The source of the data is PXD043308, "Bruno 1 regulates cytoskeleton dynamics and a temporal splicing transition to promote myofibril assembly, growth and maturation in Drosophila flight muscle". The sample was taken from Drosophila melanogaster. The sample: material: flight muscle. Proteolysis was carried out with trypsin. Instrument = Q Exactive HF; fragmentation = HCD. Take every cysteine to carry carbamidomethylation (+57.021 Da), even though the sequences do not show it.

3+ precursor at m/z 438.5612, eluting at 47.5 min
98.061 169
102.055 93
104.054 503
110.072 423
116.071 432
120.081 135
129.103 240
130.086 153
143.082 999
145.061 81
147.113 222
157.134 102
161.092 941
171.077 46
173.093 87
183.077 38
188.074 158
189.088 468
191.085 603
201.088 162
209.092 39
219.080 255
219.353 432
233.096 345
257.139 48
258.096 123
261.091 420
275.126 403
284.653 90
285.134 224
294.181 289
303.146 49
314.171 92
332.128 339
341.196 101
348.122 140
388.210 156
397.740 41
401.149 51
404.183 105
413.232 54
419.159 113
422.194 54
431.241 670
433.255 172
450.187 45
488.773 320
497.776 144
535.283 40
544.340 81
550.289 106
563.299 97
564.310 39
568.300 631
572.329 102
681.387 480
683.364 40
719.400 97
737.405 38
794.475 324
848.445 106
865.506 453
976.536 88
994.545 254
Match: TSMEALIHHFK (confidence 99%)
PTMs: none
Monoisotopic mass: 1312.6598 Da
Mass error: +1.5 ppm
Cleavages seen: 9 of 10
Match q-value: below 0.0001
Protein: Complex I-49kD (ND-49, Q9V4E0)
Residues: 378-388
Precursor neutral mass: 1312.662 Da
Residues the ladder does not order: T1-S2
Matched peaks: 102.06 [immonium E]; 104.05 [immonium M]; 110.07 [immonium H]; 120.08 [immonium F]; 129.10 [y1-H2O]; 130.09 [y1-NH3]; 147.11 [y1]; 161.09 [a2]; 171.08 [b2-H2O]; 173.09 [int(EA-CO)]; 183.08 [int(EA-H2O)]; 189.09 [b2]; 191.09 [int(SM-CO)]; 201.09 [int(EA)]; 219.08 [int(SM)]; 233.10 [int(ME-CO)]; 257.14 [int(HF-CO)]; 261.09 [int(ME)]; 275.13 [int(HH)]; 284.65 [y4(2+)]; 285.13 [int(HF)]; 294.18 [y2]; 314.17 [int(EAL)]; 332.13 [int(MEA)]; 341.20 [y5(2+)]; 348.12 [int(SME)]; 388.21 [int(IHH)]; 397.74 [y6(2+)]; 413.23 [y3-H2O]; 419.16 [int(SMEA)]; 422.19 [int(HHF)]; 431.24 [y3]; 433.26 [y7(2+)]; 488.77 [y8-H2O(2+)]; 497.78 [y8(2+)]; 535.28 [int(IHHF)]; 550.29 [y4-H2O]; 563.30 [y9(2+)]; 568.30 [y4]; 681.39 [y5]; 794.48 [y6]; 865.51 [y7]; 976.54 [y8-H2O]; 994.55 [y8]